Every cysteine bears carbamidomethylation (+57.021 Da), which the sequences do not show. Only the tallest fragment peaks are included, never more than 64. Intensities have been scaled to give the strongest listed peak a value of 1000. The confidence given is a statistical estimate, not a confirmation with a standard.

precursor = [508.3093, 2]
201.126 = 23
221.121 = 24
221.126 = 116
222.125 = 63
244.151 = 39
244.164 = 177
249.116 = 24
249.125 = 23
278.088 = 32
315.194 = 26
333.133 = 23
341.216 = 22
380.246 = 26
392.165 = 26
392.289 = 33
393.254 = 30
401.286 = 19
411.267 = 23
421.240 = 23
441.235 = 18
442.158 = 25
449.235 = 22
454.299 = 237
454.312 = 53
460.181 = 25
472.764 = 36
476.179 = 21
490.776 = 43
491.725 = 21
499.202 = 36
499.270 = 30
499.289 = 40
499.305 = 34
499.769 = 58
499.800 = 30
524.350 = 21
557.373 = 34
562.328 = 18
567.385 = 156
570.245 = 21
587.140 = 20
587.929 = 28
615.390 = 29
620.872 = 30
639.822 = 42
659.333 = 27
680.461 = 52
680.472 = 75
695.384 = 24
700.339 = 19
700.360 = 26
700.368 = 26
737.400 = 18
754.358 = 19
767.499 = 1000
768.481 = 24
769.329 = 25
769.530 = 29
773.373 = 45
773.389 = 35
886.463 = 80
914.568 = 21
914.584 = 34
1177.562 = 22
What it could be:
1. TFSLLPLPK (near certain, 99%)
Mods: none
Chemical formula: C50H82N10O12
Error: -7.2 ppm
Matched intensity: 55%
Bonds covered: 6 of 8
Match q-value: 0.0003
Protein: Acetate--CoA ligase [ADP-forming] II subunit alpha (NEF87_005013, A0ABY6HYW5)
Residues: 287-295
Observed mass: 1014.604 Da
Matched peaks:
m/z 221.126: a2
m/z 244.164: y2
m/z 249.125: b2
m/z 421.240: a4
m/z 449.235: b4
m/z 454.299: y4
m/z 499.305: precursor-H2O²⁺
m/z 499.800: precursor-NH3²⁺
m/z 562.328: b5
m/z 567.385: y5
m/z 680.472: y6
m/z 767.499: y7
m/z 914.568: y8

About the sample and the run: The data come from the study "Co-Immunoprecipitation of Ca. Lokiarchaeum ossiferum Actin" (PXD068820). The biological material was derived from Candidatus Lokiarchaeum ossiferum. Recorded for this sample: material: formaldehyde-crosslinked cell lysate; treatment: anti-Lokiactin antibody pull-down; extract: immunoprecipitation, on-bead digest. Protease used: trypsin. Data acquired on timsTOF HT.